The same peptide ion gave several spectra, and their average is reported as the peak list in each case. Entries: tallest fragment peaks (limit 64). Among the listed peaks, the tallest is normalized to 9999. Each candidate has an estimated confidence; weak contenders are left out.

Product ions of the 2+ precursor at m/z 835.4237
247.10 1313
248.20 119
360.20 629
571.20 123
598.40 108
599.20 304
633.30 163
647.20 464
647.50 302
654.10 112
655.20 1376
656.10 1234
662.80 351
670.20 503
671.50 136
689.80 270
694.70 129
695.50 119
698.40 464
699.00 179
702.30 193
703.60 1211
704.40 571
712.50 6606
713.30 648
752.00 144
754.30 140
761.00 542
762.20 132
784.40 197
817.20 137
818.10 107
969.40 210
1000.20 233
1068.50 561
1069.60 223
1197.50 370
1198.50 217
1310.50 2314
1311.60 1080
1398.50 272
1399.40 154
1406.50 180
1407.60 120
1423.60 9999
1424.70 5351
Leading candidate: DRPMAVNGQVEILPM
Confidence: 0.99
Not ruled out: none
Mods: none | Formula: C71H120N20O22S2 | Share of listed intensity explained: 80% | Protein: Dihydrolipoyllysine-residue succinyltransferase component of 2-oxoglutarate dehydrogenase complex (sucB, P0AFG6) | Location: 353-367 | Organism: Escherichia coli | Order not fixed by the main ion series: D1-R2, P3-V6, N7-Q9
Identified fragments: 247.10 -> y2; 360.20 -> y3; 599.20 -> b11^2; 670.20 -> b6; 703.60 -> b13-18^2 or b13-17^2; 712.50 -> b13^2; 761.00 -> b14^2; 969.40 -> b9; 1000.20 -> y9; 1068.50 -> b10; 1069.60 -> b10 M+1; 1197.50 -> b11; 1198.50 -> b11 M+1; 1310.50 -> b12; 1311.60 -> b12 M+1; 1398.50 -> y13; 1399.40 -> y13 M+1; 1423.60 -> b13; 1424.70 -> b13 M+1

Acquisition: The sample comes from Escherichia coli. MS2 fragmentation method: CID. Fragments were measured at unit resolution, so match them within 0.5 m/z.